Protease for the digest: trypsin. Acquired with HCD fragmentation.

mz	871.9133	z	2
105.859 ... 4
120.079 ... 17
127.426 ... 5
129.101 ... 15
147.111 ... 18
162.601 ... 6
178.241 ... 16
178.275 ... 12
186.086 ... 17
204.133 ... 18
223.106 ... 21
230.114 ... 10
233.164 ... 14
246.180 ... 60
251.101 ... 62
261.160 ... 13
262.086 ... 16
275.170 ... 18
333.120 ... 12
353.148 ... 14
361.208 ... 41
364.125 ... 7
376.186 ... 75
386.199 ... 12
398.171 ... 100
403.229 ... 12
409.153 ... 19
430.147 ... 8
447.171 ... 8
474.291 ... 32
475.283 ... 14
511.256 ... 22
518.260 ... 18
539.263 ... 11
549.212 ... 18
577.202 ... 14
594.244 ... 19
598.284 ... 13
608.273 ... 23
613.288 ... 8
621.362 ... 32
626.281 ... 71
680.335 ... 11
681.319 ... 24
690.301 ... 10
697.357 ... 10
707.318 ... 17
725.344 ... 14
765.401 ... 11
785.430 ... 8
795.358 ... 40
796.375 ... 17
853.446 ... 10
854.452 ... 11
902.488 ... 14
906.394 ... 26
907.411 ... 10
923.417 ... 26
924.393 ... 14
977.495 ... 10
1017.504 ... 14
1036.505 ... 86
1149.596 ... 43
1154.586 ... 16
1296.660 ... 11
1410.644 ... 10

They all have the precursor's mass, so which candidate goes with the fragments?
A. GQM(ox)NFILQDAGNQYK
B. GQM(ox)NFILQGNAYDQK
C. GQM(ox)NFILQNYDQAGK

Answer: C

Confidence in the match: 99%
What each peak is:
immonium F 120.079
y1-H2O 129.101
y1 147.111
b2 186.086
y2 204.133
y3 275.170
b3 333.120
y4-NH3 386.199
y4 403.229
int. M(ox)NF 409.153
b4-NH3 430.147
b4 447.171
y5 518.260
b5-NH3 577.202
b5 594.244
y6 681.319
b6-NH3 690.301
b6 707.318
y7 795.358
y8-NH3 906.394
y8 923.417
y9 1036.505
y10 1149.596
y11 1296.660